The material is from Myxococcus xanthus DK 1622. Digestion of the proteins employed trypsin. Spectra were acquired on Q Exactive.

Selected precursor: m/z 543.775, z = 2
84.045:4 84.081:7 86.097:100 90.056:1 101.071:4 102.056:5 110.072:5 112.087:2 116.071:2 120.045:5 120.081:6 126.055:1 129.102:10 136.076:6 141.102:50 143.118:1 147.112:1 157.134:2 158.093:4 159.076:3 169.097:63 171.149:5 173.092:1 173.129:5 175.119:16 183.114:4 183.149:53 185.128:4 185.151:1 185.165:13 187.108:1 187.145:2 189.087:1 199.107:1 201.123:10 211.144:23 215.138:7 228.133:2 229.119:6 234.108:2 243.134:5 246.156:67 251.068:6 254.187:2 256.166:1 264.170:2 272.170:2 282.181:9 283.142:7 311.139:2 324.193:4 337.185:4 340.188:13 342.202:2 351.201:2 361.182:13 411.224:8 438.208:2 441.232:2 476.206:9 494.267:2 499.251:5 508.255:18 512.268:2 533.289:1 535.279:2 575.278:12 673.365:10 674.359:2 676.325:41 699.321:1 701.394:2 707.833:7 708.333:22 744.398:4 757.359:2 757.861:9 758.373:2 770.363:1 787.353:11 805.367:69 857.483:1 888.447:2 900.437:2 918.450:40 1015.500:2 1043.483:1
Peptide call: APIETVDDAR
Est. probability: 99%
Modifications: none; Molecular formula: C45H75N13O18; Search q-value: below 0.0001; Protein match: WD40-like repeat/amidohydrolase domain protein (MXAN_0075, Q1DG65); Taxon: Myxococcus xanthus; Measured neutral mass: 1085.535 Da
Assigned peaks: L/I immonium (86.097); y7 (805.367); y2 (246.156); b2 (169.097); int. PI-CO (183.149); a2 (141.102); y6 (676.325); y8 (918.450); int. PI (211.144); y9++ (508.255); y1 (175.119); y3 (361.182); int. PIE (340.188); y5 (575.278); y7-H2O (787.353); int. TV (201.123); b3 (282.181); y4 (476.206); b4 (411.224); int. IE-CO (215.138); int. TV-CO (173.129); y9-H2O++ (499.251); E immonium (102.056); int. IE (243.134); E-H2O immonium (84.045); int. TV-H2O (183.114); y1-NH3 (158.093); R-NH3 immonium (112.087); b5 (512.268); b3-H2O (264.170); y9 (1015.500); a3 (254.187); y8-H2O (900.437); int. PIET (441.232)